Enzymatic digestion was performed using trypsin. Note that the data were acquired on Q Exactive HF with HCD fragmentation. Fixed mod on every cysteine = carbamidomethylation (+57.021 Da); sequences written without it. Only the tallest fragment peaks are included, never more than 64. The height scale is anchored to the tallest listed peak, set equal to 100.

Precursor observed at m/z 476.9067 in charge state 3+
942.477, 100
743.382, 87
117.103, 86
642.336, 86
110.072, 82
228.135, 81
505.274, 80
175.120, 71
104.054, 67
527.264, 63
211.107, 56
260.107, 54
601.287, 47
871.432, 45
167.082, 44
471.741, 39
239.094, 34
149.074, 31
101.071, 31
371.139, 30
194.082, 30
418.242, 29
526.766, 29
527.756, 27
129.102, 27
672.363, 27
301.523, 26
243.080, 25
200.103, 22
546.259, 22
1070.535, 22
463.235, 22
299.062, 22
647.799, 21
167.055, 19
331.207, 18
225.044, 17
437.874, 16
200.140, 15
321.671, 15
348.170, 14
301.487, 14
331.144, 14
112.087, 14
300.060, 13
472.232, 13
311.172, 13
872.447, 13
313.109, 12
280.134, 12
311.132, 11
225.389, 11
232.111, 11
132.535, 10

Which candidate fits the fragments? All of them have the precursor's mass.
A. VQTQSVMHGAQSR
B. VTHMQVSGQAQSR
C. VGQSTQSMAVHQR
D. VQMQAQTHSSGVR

D, which is VQMQAQTHSSGVR.

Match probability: 99%
Interpreted peaks: 942.477 -> y9, 743.382 -> y7, 642.336 -> y6, 110.072 -> immonium H, 228.135 -> b2, 505.274 -> y5, 175.120 -> y1, 104.054 -> immonium M, 527.264 -> y10-NH3²⁺, 211.107 -> b2-NH3, 260.107 -> internal-QM, 601.287 -> y11²⁺, 871.432 -> y8, 471.741 -> y9²⁺, 101.071 -> immonium Q, 418.242 -> y4, 526.766 -> y10-H2O²⁺, 200.103 -> internal-QA, 1070.535 -> y10, 463.235 -> y9-NH3²⁺, 331.207 -> y3, 200.140 -> a2, 321.671 -> y6²⁺, 331.144 -> internal-MQA, 112.087 -> immonium R-NH3, 232.111 -> internal-QM-CO